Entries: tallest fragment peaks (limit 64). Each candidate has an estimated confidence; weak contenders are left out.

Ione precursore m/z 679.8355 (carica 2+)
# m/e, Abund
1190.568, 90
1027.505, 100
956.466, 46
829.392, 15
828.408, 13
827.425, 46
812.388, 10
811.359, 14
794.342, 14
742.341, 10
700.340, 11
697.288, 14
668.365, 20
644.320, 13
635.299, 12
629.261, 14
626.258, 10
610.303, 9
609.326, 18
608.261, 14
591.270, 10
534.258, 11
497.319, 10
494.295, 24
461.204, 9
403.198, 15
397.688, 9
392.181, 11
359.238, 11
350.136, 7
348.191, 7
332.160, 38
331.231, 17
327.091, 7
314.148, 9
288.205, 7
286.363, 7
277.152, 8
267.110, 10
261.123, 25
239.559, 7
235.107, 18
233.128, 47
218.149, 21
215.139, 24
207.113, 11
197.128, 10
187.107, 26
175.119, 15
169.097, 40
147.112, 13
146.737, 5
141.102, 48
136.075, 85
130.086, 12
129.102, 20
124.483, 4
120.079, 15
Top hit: APYAEFADYLAK
Probability: 99%
Modified residues: none
Molecular formula: C65H91N13O19
Mass error: +0.8 ppm
Cleavages seen: 10 of 11
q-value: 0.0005
Neutral mass: 1357.656 Da
Residues the ladder does not order: F6-A7
Ions assigned: y9+ 1027.505, y10+ 1190.568, Y immonium 136.075, a2+ 141.102, int PY-CO 233.128, y8+ 956.466, y7+ 827.425, b2+ 169.097, b3+ 332.160, int PY 261.123, y4+ 494.295, y2+ 218.149, y1-H2O+ 129.102, int YA 235.107, y5+ 609.326, y3+ 331.231, F immonium 120.079, b4+ 403.198, y1+ 147.112, y11++ 644.320, y1-NH3+ 130.086, y11-H2O++ 635.299, int YA-CO 207.113, int DYL 392.181, b3-H2O+ 314.148, int PYAE 461.204, int YL 277.152, int YLA 348.191

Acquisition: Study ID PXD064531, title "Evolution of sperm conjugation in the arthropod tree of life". Experimental condition: organism: Lepyronia quadrangularis; material: spermatostyles (pooled from several males); extract: SDS-PAGE gel slice, in-gel tryptic digest; fraction: gel slice 4. Protease used: trypsin. Instrument used: Orbitrap Fusion Lumos.